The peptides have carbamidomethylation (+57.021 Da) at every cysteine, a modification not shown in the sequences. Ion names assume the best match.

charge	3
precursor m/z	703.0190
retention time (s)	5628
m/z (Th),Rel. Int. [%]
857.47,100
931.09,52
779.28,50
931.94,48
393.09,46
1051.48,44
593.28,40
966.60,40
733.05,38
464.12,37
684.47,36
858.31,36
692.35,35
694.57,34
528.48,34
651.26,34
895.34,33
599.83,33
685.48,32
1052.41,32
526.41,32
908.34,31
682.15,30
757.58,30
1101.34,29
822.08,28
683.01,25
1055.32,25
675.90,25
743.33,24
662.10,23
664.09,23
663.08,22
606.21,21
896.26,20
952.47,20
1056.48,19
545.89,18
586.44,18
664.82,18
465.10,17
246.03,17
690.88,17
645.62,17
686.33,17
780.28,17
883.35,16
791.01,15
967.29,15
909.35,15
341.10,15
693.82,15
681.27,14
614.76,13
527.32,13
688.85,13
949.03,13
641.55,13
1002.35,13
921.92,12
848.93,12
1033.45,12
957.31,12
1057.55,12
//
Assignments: 246.03 y2 +AR, 393.09 y3 +F, 464.12 y4 +A, 593.28 y5 +E, 779.28 y6 +W, 908.34 y7 +E, 1055.32 y8 +F, 606.21 y10++ +GV, 733.05 y13++ +GPV, 883.35 y15++ +WN(+0.98), 341.10 b3 +QIV, 895.34 b8, 952.47 b9 +G, 1051.48 b10 +V, 526.41 b10++, 599.83 b11++ +F, 757.58 b13++ +EW, 822.08 b14++ +E, 857.47 b15++ +A, 931.09 b16++ +F, 966.60 b17++ +A, 681.27 b6-H2O, 1033.45 b10-H2O, 921.92 b16-H2O++, 780.28 y6 iso1, 896.26 b8 iso1, 909.35 y7 iso1, 1052.41 b10 iso1, 1056.48 y8 iso1
Candidates, best first: {"QIVWN(+0.98)GPVGVFEWEAFAR via the M+1 peak": "90%"}
Modified residues: deamidation on N5
Formula: C101H140N24O26
Share of listed intensity explained: 54%
Stretches of unproven order: Q1-V3, W4-N5, G6-V8

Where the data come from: Cleaved with trypsin. The spectra were recorded with CID fragmentation. Fragment m/z values are accurate only to about 0.5.